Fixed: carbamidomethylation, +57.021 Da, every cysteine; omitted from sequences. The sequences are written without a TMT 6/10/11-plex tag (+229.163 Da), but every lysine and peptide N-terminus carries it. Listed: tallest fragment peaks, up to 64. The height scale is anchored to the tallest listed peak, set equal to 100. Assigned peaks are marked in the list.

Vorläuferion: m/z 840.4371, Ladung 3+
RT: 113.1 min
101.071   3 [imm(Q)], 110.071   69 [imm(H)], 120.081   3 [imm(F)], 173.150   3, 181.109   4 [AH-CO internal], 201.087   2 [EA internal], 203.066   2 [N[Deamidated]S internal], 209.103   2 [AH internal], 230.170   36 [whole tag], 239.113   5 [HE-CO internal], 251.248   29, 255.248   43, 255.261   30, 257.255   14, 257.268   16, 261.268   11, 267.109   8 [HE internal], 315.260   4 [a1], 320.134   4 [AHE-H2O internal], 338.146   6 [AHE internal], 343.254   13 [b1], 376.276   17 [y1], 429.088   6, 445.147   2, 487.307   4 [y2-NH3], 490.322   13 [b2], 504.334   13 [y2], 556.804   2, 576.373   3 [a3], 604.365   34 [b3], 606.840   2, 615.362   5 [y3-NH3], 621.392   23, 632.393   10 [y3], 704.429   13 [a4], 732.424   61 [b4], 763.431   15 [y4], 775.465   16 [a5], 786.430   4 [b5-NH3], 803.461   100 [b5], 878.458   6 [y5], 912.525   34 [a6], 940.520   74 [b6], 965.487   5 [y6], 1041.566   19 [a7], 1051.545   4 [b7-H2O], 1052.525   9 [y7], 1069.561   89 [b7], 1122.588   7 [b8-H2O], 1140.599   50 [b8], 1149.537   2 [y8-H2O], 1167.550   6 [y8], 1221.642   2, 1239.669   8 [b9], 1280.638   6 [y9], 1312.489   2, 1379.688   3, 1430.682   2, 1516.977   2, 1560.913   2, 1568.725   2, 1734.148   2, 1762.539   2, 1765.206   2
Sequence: LFNQAHEAVLN[Deamidated]SSDMQQK - 99%
Calculated mass: 2518.2892 Da | Precursor error: +0.1 ppm | Share of listed intensity explained: 80% | Bonds covered: 17 of 17 | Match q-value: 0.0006 | Protein's organism: Cyprinodon variegatus | Observed mass: 2518.289 Da

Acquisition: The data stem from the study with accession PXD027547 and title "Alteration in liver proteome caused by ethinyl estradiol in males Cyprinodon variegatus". Species sampled: Cyprinodon variegatus. Sample details: run type: fraction series; material: liver; sex: male; TMT mix: 5 ethinyl estradiol 100 ng/L pools and 5 solvent control (DMSO) pools; time: 7 days exposure. The digest was prepared with trypsin. Data were collected on LTQ Orbitrap Elite.